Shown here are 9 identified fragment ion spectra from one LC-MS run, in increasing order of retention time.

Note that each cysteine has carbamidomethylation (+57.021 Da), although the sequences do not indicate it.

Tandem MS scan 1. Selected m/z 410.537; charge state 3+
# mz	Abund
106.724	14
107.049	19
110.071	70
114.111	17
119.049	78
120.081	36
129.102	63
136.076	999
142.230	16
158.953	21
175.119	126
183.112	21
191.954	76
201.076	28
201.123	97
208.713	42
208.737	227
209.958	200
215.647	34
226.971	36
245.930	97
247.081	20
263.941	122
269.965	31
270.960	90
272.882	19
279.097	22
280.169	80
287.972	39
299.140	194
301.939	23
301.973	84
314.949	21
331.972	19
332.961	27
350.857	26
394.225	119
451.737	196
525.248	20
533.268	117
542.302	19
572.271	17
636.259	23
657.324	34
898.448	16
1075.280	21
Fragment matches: 175.119 [y(1)], 215.647 [y(3)^2], 280.169 [y(4)^2], 394.225 [y(6)^2], 451.737 [y(7)^2], 533.268 [y(8)^2], 542.302 [y(4)-NH3], 657.324 [y(5)-NH3], 299.140 [a(2)], 279.097 [internal YD], 136.076 [imm. Y]
Call: YYDLDEVRR as its M+1 isotope (0.99)
Modified residues: none

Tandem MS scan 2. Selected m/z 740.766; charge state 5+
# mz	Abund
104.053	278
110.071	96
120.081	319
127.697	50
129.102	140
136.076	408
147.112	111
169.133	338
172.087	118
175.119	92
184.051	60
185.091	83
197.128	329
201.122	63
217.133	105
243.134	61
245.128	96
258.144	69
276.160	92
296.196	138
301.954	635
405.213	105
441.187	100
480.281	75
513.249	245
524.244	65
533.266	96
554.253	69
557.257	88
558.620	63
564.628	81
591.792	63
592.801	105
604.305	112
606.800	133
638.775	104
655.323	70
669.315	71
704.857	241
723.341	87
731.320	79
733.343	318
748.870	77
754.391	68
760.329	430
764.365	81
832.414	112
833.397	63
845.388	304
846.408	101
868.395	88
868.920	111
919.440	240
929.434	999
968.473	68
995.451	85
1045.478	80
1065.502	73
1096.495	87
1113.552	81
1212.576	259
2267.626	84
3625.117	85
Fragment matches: 147.112 [y(1)], 276.160 [y(2)], 760.329 [y(6)], 513.249 [y(8)^2], 845.388 [y(14)^2], 929.434 [y(16)^2], 1045.478 [y(18)^2], 245.128 [b(2)], 557.257 [b(11)^2], 1212.576 [b(12)], 606.800 [b(12)^2], 655.323 [b(13)^2], 704.857 [b(14)^2], 754.391 [b(15)^2], 129.102 [y(1)-H2O], 258.144 [y(2)-H2O], 405.213 [b(8)-NH3^2], 1096.495 [b(11)-NH3], 1113.552 [b(22)-NH3^2], 217.133 [a(2)], 169.133 [internal VP-CO], 197.128 [internal VP], 201.122 [internal VT], 296.196 [internal VPV], 104.053 [imm. M], 110.071 [imm. H], 120.081 [imm. F]
Call: FPLGEKPGGDDVPVVTTMPAPHSVEDHKPEEEEK as its M+2 isotope (0.90)
Modified residues: none

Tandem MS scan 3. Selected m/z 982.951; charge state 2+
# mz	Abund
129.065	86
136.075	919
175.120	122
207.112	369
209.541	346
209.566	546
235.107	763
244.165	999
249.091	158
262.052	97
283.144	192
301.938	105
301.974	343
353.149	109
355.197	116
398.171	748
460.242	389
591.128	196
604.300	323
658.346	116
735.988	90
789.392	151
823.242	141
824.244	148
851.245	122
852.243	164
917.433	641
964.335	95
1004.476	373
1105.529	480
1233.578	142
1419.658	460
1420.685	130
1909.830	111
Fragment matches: 244.165 [y(2)], 460.242 [y(4)], 789.392 [y(7)], 1004.476 [y(9)], 1105.529 [y(10)], 1233.578 [y(11)], 1419.658 [y(13)], 235.107 [b(2)], 398.171 [b(3)], 355.197 [y(3)-H2O], 207.112 [a(2)], 136.075 [imm. Y]
Call: AYYFGEQTSQDTISEPK as its M+1 isotope (0.99)
Modified residues: none

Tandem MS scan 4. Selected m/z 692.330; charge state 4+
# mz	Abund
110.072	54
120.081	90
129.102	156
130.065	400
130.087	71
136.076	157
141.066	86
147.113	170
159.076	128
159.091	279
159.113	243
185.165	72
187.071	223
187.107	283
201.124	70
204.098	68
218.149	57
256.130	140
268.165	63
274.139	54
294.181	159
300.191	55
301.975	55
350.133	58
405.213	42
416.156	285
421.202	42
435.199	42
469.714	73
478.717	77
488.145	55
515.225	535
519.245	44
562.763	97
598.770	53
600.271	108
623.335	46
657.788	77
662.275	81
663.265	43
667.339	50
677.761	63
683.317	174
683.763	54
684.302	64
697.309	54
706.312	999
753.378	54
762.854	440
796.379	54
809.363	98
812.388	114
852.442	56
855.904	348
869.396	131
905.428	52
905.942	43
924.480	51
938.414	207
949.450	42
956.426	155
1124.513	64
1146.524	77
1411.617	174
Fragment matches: 147.113 [y(1)], 218.149 [y(2)], 667.339 [y(6)], 796.379 [y(7)], 924.480 [y(8)], 600.271 [y(10)^2], 657.788 [y(11)^2], 1411.617 [y(12)], 706.312 [y(12)^2], 762.854 [y(13)^2], 812.388 [y(14)^2], 855.904 [y(15)^2], 905.428 [y(16)^2], 416.156 [b(3)], 515.225 [b(4)], 683.317 [b(6)], 869.396 [b(7)], 435.199 [b(7)^2], 956.426 [b(8)], 478.717 [b(8)^2], 129.102 [y(1)-H2O], 130.087 [y(1)-NH3], 201.124 [y(2)-NH3], 697.309 [y(12)-H2O^2], 938.414 [b(8)-H2O], 469.714 [b(8)-H2O^2], 519.245 [b(9)-H2O^2], 1124.513 [b(10)-H2O], 562.763 [b(10)-H2O^2], 159.113 [internal SV-CO], 187.107 [internal SV], 256.130 [internal SVS-H2O], 268.165 [internal VPA], 274.139 [internal SVS], 300.191 [internal SVL], 488.145 [internal PDCD], 110.072 [imm. H], 136.076 [imm. Y], 159.091 [imm. W]
Call: DYHVPAWSVSVLPDCDKEAYNTAK as its M+1 isotope (0.99)
Modified residues: only the fixed ones

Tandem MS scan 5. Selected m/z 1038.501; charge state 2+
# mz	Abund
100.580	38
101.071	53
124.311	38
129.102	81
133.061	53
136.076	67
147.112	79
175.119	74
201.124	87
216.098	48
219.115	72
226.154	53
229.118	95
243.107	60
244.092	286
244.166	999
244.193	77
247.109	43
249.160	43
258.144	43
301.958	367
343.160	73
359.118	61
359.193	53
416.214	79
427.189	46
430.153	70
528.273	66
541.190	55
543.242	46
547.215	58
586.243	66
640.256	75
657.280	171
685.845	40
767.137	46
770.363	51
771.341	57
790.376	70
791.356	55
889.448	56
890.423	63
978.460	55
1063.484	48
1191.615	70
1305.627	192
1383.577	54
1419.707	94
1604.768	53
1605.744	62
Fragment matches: 147.112 [y(1)], 244.166 [y(2)], 359.193 [y(3)], 416.214 [y(4)], 790.376 [y(7)], 889.448 [y(8)], 1305.627 [y(12)], 1604.768 [y(15)], 229.118 [b(2)], 343.160 [b(3)], 586.243 [b(5)], 657.280 [b(6)], 770.363 [b(7)], 129.102 [y(1)-H2O], 226.154 [y(2)-H2O], 640.256 [b(6)-NH3], 201.124 [a(2)], 216.098 [internal EN-CO], 243.107 [internal NQ], 244.092 [internal EN], 101.071 [imm. Q]
Call: VENQDAIDTSIVNM(ox)LGDPK as its M+1 isotope (0.98)
Modified residues: oxidation on M14

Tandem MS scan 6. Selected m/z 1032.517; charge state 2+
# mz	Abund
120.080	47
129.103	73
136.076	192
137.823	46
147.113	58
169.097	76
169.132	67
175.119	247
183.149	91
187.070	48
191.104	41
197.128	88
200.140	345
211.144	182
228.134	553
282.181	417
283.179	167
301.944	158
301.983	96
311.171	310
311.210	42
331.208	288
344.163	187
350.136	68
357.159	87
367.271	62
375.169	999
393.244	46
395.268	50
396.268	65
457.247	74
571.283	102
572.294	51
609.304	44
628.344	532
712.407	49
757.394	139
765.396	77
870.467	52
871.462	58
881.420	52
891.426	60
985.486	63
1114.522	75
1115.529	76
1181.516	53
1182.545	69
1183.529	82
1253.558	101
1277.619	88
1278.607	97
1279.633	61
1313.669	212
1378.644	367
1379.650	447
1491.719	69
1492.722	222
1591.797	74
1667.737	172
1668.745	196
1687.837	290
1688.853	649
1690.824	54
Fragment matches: 175.119 [y(1)], 628.344 [y(5)], 757.394 [y(6)], 870.467 [y(7)], 985.486 [y(8)], 1114.522 [y(9)], 1277.619 [y(10)], 1378.644 [y(11)], 1491.719 [y(12)], 1687.837 [y(14)], 228.134 [b(2)], 375.169 [b(3)], 571.283 [b(5)], 311.171 [b(3)-CH4SO], 357.159 [b(3)-H2O], 200.140 [a(2)], 169.132 [internal PV-CO], 197.128 [internal PV], 344.163 [internal M(ox)PV], 457.247 [internal IM(ox)PV], 136.076 [imm. Y], 871.462 [y(7) M+1], 1115.529 [y(9) M+1], 1379.650 [y(11) M+1], 1492.722 [y(12) M+1], 1688.853 [y(14) M+1]
Call: NIM(ox)PVITYEDIEPEINR as its M+2 isotope (0.99)
Modified residues: oxidation on M3

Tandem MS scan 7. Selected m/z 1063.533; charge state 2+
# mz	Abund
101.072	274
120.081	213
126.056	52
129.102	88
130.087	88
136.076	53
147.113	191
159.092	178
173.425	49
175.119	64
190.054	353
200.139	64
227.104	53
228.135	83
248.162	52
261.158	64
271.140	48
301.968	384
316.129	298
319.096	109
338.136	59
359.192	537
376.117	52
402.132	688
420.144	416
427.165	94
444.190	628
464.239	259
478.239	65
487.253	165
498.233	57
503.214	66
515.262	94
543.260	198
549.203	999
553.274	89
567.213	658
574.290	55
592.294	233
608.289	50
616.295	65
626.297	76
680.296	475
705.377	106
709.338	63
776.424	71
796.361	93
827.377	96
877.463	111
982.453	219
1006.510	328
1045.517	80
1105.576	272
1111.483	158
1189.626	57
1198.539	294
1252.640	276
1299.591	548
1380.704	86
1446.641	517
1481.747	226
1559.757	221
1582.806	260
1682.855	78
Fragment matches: 147.113 [y(1)], 248.162 [y(2)], 464.239 [y(4)], 592.294 [y(5)], 705.377 [y(6)], 776.424 [y(7)], 877.463 [y(8)], 1006.510 [y(9)], 1105.576 [y(10)], 1252.640 [y(11)], 1380.704 [y(12)], 1481.747 [y(13)], 1582.806 [y(14)], 316.129 [b(2)], 444.190 [b(3)], 543.260 [b(4)], 129.102 [y(1)-H2O], 130.087 [y(1)-NH3], 359.192 [y(3)-H2O], 574.290 [y(5)-H2O], 427.165 [b(3)-NH3], 626.297 [b(5)-H2O], 515.262 [a(4)], 101.072 [imm. Q], 120.081 [imm. F], 159.092 [imm. W]
Call: WEQVTTQFVETAIQSETK as its M+1 isotope (0.99)
Modified residues: none

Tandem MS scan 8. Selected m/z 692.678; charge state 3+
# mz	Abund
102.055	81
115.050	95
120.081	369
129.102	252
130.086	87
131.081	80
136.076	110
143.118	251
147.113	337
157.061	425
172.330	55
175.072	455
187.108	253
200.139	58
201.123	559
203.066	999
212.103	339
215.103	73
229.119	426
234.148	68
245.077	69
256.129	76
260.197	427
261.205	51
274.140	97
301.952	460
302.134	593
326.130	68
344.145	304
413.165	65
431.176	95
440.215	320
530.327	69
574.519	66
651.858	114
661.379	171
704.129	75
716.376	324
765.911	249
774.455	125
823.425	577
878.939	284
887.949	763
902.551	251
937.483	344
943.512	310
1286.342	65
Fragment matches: 147.113 [y(1)], 260.197 [y(2)], 530.327 [y(5)], 774.455 [y(7)], 902.551 [y(8)], 651.858 [y(12)^2], 716.376 [y(13)^2], 765.911 [y(14)^2], 823.425 [y(15)^2], 887.949 [y(16)^2], 937.483 [y(17)^2], 203.066 [b(2)], 302.134 [b(3)], 431.176 [b(4)], 129.102 [y(1)-H2O], 130.086 [y(1)-NH3], 878.939 [y(16)-H2O^2], 413.165 [b(4)-H2O], 175.072 [a(2)], 274.140 [a(3)], 187.108 [internal DV-CO], 201.123 [internal VE-CO], 215.103 [internal DV], 229.119 [internal VE], 245.077 [internal ED], 344.145 [internal DVE], 102.055 [imm. E]
Call: SDVEDVEGDLDKLMNGVIK (0.99)
Modified residues: none
Specificity: one end was not made by the enzyme

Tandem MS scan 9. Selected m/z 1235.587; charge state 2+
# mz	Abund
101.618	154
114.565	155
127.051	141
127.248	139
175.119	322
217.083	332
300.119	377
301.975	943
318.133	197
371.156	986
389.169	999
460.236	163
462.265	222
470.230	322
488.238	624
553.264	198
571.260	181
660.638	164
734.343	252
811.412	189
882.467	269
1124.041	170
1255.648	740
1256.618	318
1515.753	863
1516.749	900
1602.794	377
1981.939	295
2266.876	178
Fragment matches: 175.119 [y(1)], 462.265 [y(4)], 811.412 [y(7)], 882.467 [y(8)], 1255.648 [y(11)], 1515.753 [y(13)], 1602.794 [y(14)], 1981.939 [y(17)], 217.083 [b(2)], 318.133 [b(3)], 389.169 [b(4)], 488.238 [b(5)], 300.119 [b(3)-H2O], 371.156 [b(4)-H2O], 470.230 [b(5)-H2O], 734.343 [b(7)-H2O], 1516.749 [y(13) M+1]
Call: SETAVTYDSPYPLYAMAFSSLR as its M+1 isotope (0.99)
Modified residues: none

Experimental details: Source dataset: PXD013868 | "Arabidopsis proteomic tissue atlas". The material is from Arabidopsis thaliana. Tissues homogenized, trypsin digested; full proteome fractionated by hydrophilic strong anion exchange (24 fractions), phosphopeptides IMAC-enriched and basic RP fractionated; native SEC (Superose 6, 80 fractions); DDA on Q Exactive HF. The sample: strain: Columbia-0; genotype: wild type. Enzymatic digestion was performed using trypsin. Measured on Q Exactive HF (HCD).